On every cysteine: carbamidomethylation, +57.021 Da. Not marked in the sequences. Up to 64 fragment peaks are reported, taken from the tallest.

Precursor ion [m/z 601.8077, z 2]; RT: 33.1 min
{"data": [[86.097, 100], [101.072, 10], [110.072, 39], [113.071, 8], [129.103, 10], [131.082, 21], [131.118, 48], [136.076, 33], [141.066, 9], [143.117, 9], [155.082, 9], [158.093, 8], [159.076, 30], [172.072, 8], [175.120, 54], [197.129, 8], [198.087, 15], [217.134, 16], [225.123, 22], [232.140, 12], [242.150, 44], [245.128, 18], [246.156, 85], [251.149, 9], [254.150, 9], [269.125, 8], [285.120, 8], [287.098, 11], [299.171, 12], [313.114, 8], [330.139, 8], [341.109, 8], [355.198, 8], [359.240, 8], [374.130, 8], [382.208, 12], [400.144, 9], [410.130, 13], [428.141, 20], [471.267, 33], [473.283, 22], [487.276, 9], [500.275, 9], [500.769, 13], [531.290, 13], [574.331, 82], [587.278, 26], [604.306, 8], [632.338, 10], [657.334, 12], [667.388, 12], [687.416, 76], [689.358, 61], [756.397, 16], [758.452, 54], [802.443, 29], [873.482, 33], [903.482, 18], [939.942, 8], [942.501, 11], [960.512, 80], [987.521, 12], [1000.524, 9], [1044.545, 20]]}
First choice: ASGNDALTNLAR
Match confidence: very strong
Alternatives: none found
Formula: C48H83N17O19
Precursor mass error: -3.5 ppm
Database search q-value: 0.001
Protein: Lipoprotein (FRAAL6527, Q0RBN4)
Residues: 69-80
Organism: Frankia alni
Peptide ends: one end was not made by the enzyme
Order not shown by the fragments: A1-S2
Identified fragments: L/I immonium (86.097), y2+ (246.156), y5+ (574.331), y6+ (687.416), y1+ (175.120), y7+ (758.452), y8+ (873.482), b2+ (159.076), y4+ (473.283), a2+ (131.082), b5-NH3+ (428.141), y10+ (1044.545), b3-H2O+ (198.087), int(NLA) (299.171), y9+ (987.521), int(GND) (287.098), b2-H2O+ (141.066), b4-NH3+ (313.114), y1-NH3+ (158.093), b4+ (330.139), int(SGND) (374.130), int(GN) (172.072), y3+ (359.240)

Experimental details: Sample from Frankia alni ACN14a. Proteins briefly run into SDS-PAGE, excised as a single band, trypsin-digested; peptides analysed by nanoLC-MS/MS on a Q Exactive HF. Sample conditions: strain: ACN14a. The protease here was trypsin.